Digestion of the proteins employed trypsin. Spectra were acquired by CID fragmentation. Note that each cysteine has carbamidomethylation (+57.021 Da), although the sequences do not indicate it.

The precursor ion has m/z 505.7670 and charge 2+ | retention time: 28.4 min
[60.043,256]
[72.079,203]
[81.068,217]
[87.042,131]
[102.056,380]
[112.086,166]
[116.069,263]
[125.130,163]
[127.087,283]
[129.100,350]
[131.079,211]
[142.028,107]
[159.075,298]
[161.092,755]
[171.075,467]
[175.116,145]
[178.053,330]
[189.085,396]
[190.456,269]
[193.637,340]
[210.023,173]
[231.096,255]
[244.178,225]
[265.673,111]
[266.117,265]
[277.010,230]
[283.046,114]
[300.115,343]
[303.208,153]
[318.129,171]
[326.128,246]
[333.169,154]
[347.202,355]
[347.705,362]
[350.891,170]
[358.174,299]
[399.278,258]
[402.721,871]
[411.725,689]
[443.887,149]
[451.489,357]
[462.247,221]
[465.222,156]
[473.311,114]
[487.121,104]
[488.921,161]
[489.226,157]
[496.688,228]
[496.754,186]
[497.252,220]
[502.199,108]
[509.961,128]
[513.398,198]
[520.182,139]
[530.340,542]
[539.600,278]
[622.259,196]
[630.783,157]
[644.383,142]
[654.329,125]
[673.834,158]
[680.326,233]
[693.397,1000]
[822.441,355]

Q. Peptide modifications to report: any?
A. Modifications to report: none.

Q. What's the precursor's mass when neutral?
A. It is 1009.519 Da, since (m/z − 1.00728) × 2 gives that value.

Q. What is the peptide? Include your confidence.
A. STEYGGLKR
Certainty: confident

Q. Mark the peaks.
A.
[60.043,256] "a(1)"
[72.079,203] "n/a"
[81.068,217] "n/a"
[87.042,131] "n/a"
[102.056,380] "n/a"
[112.086,166] "immonium R-NH3"
[116.069,263] "n/a"
[125.130,163] "n/a"
[127.087,283] "n/a"
[129.100,350] "n/a"
[131.079,211] "n/a"
[142.028,107] "n/a"
[159.075,298] "n/a"
[161.092,755] "a(2)"
[171.075,467] "b(2)-H2O"
[175.116,145] "y(1)"
[178.053,330] "n/a"
[189.085,396] "b(2)"
[190.456,269] "n/a"
[193.637,340] "n/a"
[210.023,173] "n/a"
[231.096,255] "TE internal"
[244.178,225] "n/a"
[265.673,111] "y(5) 2+"
[266.117,265] "n/a"
[277.010,230] "n/a"
[283.046,114] "n/a"
[300.115,343] "b(3)-H2O"
[303.208,153] "y(2)"
[318.129,171] "b(3)"
[326.128,246] "n/a"
[333.169,154] "n/a"
[347.202,355] "y(6) 2+"
[347.705,362] "n/a"
[350.891,170] "n/a"
[358.174,299] "n/a"
[399.278,258] "n/a"
[402.721,871] "y(7)-H2O 2+"
[411.725,689] "y(7) 2+"
[443.887,149] "n/a"
[451.489,357] "n/a"
[462.247,221] "y(8) 2+"
[465.222,156] "n/a"
[473.311,114] "y(4)"
[487.121,104] "n/a"
[488.921,161] "n/a"
[489.226,157] "n/a"
[496.688,228] "n/a"
[496.754,186] "precursor-H2O 2+"
[497.252,220] "precursor-NH3 2+"
[502.199,108] "n/a"
[509.961,128] "n/a"
[513.398,198] "n/a"
[520.182,139] "n/a"
[530.340,542] "y(5)"
[539.600,278] "n/a"
[622.259,196] "n/a"
[630.783,157] "n/a"
[644.383,142] "n/a"
[654.329,125] "n/a"
[673.834,158] "n/a"
[680.326,233] "n/a"
[693.397,1000] "y(6)"
[822.441,355] "y(7)"

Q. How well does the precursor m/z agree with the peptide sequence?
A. The expected m/z is 505.7669, making the error +0.2 ppm.

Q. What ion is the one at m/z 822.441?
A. m/z 822.441 corresponds to y(7), i.e. the last 7 residues (EYGGLKR), charge 1+.

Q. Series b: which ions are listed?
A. b2 and b3.